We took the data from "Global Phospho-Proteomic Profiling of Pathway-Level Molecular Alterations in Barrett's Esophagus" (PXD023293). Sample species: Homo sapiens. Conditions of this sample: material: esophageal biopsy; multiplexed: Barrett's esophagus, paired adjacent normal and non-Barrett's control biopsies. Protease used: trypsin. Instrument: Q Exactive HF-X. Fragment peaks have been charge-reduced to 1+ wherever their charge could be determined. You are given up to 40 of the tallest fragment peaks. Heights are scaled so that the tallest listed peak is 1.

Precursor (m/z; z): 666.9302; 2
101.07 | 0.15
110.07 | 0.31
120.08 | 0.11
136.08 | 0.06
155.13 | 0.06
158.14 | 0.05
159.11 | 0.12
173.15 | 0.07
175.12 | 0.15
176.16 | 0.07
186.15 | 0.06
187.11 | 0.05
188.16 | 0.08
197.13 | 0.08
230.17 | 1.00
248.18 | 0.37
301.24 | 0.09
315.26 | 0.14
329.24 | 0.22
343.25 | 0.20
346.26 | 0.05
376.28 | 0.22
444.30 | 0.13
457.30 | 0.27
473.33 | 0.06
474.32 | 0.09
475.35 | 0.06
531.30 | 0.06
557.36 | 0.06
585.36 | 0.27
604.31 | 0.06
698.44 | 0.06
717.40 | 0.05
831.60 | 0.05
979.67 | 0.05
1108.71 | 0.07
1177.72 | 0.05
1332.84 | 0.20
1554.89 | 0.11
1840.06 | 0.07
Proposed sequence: [TMT6plex]-TAEISLLK[TMT6plex]
Chance of being right: 90%
Share of listed intensity explained: 32%
Backbone bonds with an ion: 2 of 7
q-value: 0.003
From protein: NEDD4-binding protein 3 (N4BP3, O15049)
Organism: Homo sapiens
Order not fixed by the main ion series: T1-E3, I4-L7
Interpreted peaks: 230.17 = whole tag; 376.28 = y1; 457.30 = y6-H2O 2+; 531.30 = b3; 1332.84 = p